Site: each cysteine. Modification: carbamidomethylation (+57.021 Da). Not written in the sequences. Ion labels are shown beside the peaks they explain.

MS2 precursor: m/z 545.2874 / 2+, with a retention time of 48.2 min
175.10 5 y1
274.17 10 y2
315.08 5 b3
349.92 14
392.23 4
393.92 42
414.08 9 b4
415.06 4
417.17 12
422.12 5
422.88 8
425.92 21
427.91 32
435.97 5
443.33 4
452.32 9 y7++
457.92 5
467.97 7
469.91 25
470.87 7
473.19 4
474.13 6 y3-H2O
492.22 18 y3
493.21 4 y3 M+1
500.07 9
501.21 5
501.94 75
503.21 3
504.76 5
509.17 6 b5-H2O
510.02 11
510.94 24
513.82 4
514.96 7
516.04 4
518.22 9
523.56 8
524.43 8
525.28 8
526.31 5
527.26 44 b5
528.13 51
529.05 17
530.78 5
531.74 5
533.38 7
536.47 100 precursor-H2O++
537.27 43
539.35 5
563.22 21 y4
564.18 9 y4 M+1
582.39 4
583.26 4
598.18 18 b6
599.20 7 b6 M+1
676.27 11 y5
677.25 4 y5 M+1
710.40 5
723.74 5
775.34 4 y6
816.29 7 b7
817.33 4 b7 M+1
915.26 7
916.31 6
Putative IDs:
1. GEQVIAW(diox)VR [strong, 90%]
PTMs: dioxidation on W7
Theoretical neutral mass: 1088.5615 Da
Precursor error: -1.1 ppm
Explained intensity: 36%
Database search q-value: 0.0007
Measured neutral mass: 1088.560 Da
Order not fixed by the main ion series: G1-E2

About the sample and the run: Sample species: Escherichia coli. Protease: trypsin. Frag. method: CID. Fragment m/z values are accurate only to about 0.5.